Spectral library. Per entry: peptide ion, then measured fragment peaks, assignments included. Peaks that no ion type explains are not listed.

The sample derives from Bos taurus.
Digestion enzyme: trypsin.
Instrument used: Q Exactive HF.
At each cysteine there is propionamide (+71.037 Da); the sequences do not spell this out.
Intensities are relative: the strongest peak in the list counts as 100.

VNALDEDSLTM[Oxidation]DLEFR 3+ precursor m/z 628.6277
mz[173.129] = 100 "internal SL-CO"
mz[175.119] = 83 "y1"
mz[201.124] = 49 "internal SL"
mz[214.119] = 99 "b2"
mz[285.156] = 68 "b3"
mz[322.187] = 60 "y2"
mz[451.227] = 65 "y3"
mz[564.311] = 65 "y4"
mz[679.338] = 93 "y5"
mz[762.378] = 32 "y6-CH4SO"
mz[826.367] = 78 "y6"
mz[863.419] = 60 "y7-CH4SO"
mz[927.425] = 90 "y7"
Match confidence: 99%

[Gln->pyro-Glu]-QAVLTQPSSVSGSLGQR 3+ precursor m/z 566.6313
mz[175.119] = 24 "y1"
mz[185.091] = 17 "internal PS"
mz[197.128] = 20 "internal LT-H2O"
mz[215.140] = 30 "internal LT"
mz[230.114] = 20 "internal TQ"
mz[254.151] = 16 "a3"
mz[282.144] = 22 "b3"
mz[360.197] = 47 "y3"
mz[395.228] = 21 "b4"
mz[473.283] = 20 "y4"
mz[478.264] = 27 "b5-H2O"
mz[560.316] = 18 "y5"
mz[606.323] = 15 "b6-H2O"
mz[617.333] = 40 "y6"
mz[704.367] = 100 "y7"
mz[890.480] = 18 "y9"
mz[1074.565] = 31 "y11"
Match confidence: 99%

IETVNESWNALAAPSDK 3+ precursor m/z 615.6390
mz[129.102] = 17 "y1-H2O"
mz[130.086] = 8 "y1-NH3"
mz[147.113] = 14 "y1"
mz[157.134] = 12 "internal AL-CO"
mz[159.092] = 47 "imm(W)"
mz[173.129] = 10 "internal TV-CO"
mz[185.092] = 7 "internal PS"
mz[185.128] = 11 "internal AL"
mz[201.123] = 9 "internal TV"
mz[215.140] = 30 "a2"
mz[243.134] = 36 "b2"
mz[244.092] = 10 "internal NE"
mz[262.140] = 13 "y2"
mz[286.139] = 7 "y6-NH3 2+"
mz[300.118] = 15 "internal PSD"
mz[326.168] = 9 "b3-H2O"
mz[331.163] = 6 "y3-H2O"
mz[349.168] = 9 "y3"
mz[428.213] = 13 "y4-H2O"
mz[443.245] = 6 "b4"
mz[446.224] = 100 "y4"
mz[517.261] = 39 "y5"
mz[588.300] = 67 "y6"
mz[686.335] = 9 "b6"
mz[701.383] = 38 "y7"
mz[755.355] = 7 "b7-H2O"
mz[772.418] = 26 "y8"
mz[886.455] = 17 "y9"
mz[1072.545] = 6 "y10"
Match confidence: 99%